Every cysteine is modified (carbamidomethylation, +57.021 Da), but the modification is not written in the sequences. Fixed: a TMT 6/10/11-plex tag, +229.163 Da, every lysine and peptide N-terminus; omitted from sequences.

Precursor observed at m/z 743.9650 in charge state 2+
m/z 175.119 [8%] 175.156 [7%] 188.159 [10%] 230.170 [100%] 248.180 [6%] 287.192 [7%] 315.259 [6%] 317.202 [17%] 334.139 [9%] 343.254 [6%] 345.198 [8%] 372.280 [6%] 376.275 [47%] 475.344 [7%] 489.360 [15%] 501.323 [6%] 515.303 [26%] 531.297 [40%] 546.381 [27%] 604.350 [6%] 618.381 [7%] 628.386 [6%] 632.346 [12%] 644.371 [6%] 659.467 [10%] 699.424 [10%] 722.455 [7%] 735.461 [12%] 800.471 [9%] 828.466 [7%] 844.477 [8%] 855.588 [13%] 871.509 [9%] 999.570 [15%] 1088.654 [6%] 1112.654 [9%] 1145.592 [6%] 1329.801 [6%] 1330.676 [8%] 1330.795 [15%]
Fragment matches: 376.275 y1+ +K; 489.360 y2+ +L; 546.381 y3+ +G; 659.467 y4+ +I; 855.588 y6+ +PV; 317.202 b1+ +S; 531.297 b3+ +VD; 632.346 b4+ +T; 828.466 b6+ +PV; 604.350 a4+; 800.471 a6+; 230.170 intact tag
Best candidate: SVDTPVIGLK
Est. probability: 99%
Next best: none close
Mass error: -1.2 ppm | Matched intensity: 56% | Observed mass: 1485.915 Da

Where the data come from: The protease used was trypsin. Source instrument: Orbitrap Fusion Lumos.